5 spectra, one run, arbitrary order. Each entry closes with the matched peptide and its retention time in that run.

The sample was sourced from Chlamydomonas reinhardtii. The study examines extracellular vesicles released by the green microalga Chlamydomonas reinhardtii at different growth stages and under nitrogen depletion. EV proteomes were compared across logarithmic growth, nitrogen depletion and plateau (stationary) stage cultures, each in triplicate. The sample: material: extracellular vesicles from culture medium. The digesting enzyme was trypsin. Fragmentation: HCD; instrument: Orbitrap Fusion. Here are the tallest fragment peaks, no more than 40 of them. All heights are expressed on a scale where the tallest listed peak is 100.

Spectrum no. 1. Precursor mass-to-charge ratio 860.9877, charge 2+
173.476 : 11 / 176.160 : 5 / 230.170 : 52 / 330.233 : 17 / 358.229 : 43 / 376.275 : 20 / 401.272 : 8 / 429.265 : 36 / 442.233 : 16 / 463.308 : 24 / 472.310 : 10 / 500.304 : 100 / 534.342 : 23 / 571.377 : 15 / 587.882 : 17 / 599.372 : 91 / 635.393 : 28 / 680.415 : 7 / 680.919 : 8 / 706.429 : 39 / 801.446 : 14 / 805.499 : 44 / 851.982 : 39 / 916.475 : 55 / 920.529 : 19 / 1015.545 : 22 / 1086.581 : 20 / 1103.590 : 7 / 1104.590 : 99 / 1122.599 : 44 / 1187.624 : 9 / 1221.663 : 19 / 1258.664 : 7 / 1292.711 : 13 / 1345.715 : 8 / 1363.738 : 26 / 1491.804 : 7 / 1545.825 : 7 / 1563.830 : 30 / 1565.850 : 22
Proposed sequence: (tmt)-QAAVW(ox)DVATASK(tmt) - highly likely
Peak assignments: intact tag (230.170) | a1 (330.233) | b1 (358.229) | y1 (376.275) | a2 (401.272) | b2 (429.265) | y2 (463.308) | a3 (472.310) | b3 (500.304) | y3 (534.342) | a4 (571.377) | b4 (599.372) | y4 (635.393) | y5 (706.429) | b5 (801.446) | y6 (805.499) | precursor-H2O++ (851.982) | b6 (916.475) | y7 (920.529) | b7 (1015.545) | b8 (1086.581) | y8-H2O (1104.590) | y8 (1122.599) | b9 (1187.624) | y9 (1221.663) | b10 (1258.664) | y10 (1292.711) | y11 (1363.738)
Recorded at 16.2 min

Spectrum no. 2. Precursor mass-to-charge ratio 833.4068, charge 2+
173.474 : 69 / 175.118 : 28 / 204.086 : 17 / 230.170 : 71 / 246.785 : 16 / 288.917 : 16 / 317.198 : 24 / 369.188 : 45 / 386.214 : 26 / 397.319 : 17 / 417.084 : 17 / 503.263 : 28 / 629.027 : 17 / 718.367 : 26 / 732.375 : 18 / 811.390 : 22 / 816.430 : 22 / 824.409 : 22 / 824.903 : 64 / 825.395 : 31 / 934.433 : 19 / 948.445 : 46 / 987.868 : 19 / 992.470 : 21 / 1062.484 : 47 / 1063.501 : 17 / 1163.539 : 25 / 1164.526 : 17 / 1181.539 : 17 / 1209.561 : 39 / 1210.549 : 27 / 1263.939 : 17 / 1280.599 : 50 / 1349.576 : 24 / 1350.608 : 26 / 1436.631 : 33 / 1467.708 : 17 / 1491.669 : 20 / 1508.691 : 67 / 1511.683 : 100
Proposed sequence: (tmt)-SGETQSEGGFAPNR - almost certain
Peak assignments: y1 (175.118) | intact tag (230.170) | b1 (317.198) | y3-NH3 (369.188) | y3 (386.214) | b3 (503.263) | y7 (718.367) | b5 (732.375) | precursor-H2O++ (824.409) | precursor-NH3++ (824.903) | y9 (934.433) | b7 (948.445) | b9 (1062.484) | y11 (1163.539) | b10 (1209.561) | b11 (1280.599) | b13 (1491.669)
Recorded at 9.2 min

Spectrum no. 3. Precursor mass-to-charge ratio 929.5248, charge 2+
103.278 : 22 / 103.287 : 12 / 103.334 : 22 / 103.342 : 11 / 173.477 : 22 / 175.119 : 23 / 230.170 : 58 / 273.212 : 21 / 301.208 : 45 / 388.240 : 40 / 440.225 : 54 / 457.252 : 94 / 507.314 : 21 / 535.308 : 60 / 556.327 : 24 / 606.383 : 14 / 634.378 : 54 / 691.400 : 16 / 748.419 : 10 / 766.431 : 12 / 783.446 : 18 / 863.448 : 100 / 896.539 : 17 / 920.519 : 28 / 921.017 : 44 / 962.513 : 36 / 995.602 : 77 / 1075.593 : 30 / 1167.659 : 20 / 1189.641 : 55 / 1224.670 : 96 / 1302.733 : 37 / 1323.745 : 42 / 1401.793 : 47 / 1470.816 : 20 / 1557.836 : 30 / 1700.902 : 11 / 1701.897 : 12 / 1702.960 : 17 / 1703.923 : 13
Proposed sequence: (tmt)-ASFVGGDVLNIVPGQR - almost certain
Peak assignments: y1 (175.119) | intact tag (230.170) | a1 (273.212) | b1 (301.208) | b2 (388.240) | y4-NH3 (440.225) | y4 (457.252) | a3 (507.314) | b3 (535.308) | y5 (556.327) | a4 (606.383) | b4 (634.378) | b5 (691.400) | b6 (748.419) | y7 (783.446) | b7 (863.448) | y8 (896.539) | precursor-H2O++ (920.519) | precursor-NH3++ (921.017) | b8 (962.513) | y9 (995.602) | b9 (1075.593) | y11 (1167.659) | b10 (1189.641) | y12 (1224.670) | b11 (1302.733) | y13 (1323.745) | b12 (1401.793) | y14 (1470.816) | y15 (1557.836)
Recorded at 30.9 min

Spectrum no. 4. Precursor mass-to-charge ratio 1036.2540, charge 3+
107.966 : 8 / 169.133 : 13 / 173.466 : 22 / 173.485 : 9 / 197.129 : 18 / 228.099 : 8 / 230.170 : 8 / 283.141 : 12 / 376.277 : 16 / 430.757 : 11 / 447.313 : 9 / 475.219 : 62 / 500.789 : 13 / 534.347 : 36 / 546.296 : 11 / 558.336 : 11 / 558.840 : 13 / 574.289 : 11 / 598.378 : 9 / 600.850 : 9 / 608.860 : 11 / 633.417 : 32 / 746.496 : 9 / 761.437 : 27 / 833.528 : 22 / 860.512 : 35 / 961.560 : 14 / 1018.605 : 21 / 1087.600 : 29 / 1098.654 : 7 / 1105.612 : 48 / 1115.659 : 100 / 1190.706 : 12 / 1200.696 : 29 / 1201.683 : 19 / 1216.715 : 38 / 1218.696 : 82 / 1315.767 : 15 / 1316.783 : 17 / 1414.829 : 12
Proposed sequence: (tmt)-TGPLYVTGSIPVYDVVTPGQSIVSAK(tmt) - almost certain
Peak assignments: PV-CO internal (169.133) | PV internal (197.129) | intact tag (230.170) | PGQ internal (283.141) | y1 (376.277) | y2 (447.313) | PVYD internal (475.219) | y3 (534.347) | y9++ (558.336) | y9++ M+1 (558.840) | PVYDV internal (574.289) | b4 (598.378) | y10++ (608.860) | y4 (633.417) | y5 (746.496) | b5 (761.437) | y6 (833.528) | b6 (860.512) | b7 (961.560) | y8 (1018.605) | b9-H2O (1087.600) | b9 (1105.612) | y9 (1115.659) | a10 (1190.706) | b10-H2O (1200.696) | y10 (1216.715) | b10 (1218.696) | b12 (1414.829)
Recorded at 34.9 min

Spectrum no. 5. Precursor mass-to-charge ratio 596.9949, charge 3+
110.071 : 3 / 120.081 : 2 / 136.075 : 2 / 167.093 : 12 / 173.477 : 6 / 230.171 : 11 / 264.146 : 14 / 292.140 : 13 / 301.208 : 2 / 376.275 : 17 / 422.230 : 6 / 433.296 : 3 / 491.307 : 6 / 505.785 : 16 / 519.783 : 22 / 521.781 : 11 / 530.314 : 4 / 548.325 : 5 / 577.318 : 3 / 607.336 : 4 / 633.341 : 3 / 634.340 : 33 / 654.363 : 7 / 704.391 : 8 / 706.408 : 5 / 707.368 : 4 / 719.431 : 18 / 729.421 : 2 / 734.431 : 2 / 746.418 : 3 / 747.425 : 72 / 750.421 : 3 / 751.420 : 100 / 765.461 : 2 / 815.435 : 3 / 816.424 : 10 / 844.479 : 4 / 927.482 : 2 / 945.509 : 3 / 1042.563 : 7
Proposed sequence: (tmt)-AFEGIPH(cam)PYDK(tmt) - highly likely
Peak assignments: imm H (110.071) | imm F (120.081) | imm Y (136.075) | intact tag (230.171) | PH(cam)-CO internal (264.146) | PH(cam) internal (292.140) | b1 (301.208) | y1 (376.275) | y2 (491.307) | b7++ (519.783) | y6++ (521.781) | b3 (577.318) | b4 (634.340) | y3 (654.363) | a5 (719.431) | b5-H2O (729.421) | b5 (747.425) | y4 (751.420) | b6 (844.479) | y5-H2O (927.482) | y5 (945.509) | y6 (1042.563)
Recorded at 22.0 min